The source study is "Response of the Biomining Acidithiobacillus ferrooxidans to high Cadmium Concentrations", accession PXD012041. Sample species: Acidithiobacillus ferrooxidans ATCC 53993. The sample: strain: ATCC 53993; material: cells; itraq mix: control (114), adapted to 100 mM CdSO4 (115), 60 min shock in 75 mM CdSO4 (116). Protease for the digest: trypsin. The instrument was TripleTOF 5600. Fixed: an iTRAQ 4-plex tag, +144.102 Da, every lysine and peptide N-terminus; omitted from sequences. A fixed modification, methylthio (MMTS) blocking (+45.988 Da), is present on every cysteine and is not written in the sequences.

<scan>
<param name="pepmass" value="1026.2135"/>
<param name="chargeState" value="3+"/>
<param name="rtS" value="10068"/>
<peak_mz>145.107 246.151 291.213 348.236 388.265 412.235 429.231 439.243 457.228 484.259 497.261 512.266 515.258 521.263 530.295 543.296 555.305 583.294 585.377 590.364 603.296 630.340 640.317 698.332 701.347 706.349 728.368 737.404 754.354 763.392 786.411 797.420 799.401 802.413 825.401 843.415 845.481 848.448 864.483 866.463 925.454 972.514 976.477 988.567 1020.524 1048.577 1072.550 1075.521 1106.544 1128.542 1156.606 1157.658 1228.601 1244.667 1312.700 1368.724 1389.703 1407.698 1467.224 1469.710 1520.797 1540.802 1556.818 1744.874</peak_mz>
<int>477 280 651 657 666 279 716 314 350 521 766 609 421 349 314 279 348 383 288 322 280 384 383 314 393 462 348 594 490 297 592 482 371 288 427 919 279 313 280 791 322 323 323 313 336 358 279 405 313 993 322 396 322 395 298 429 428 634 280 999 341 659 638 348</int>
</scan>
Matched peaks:
145.107 whole tag
291.213 y1
348.236 y2
429.231 b2
555.305 y8-NH3++
590.364 y4
848.448 y6-H2O
866.463 y6
1020.524 prec-NH3+++
1157.658 b7
1244.667 b8
1368.724 y12
1556.818 y14
First choice: FHIEDKVSYISTGGGAFLEFLEGK (highly likely)
Mods: only the fixed ones; Elemental formula: C135[13C]9H218N31[15N]3O40; Monoisotopic mass: 3075.6283 Da; Mass error: -3.1 ppm; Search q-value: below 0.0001; Species: Acidithiobacillus ferrooxidans; Order taken from the database: F1-H2, I3-V7, Y9-I10, S11-T12, G13-L18, E19-F20, L21-E22
Probable second peptide in the scan: YGFAGGQVGLDTFFAMAR (2+, m/z 1026.52): b4 583.294, b5 640.317, b7 825.401, y7 843.415, y10 1128.542, y14 1469.710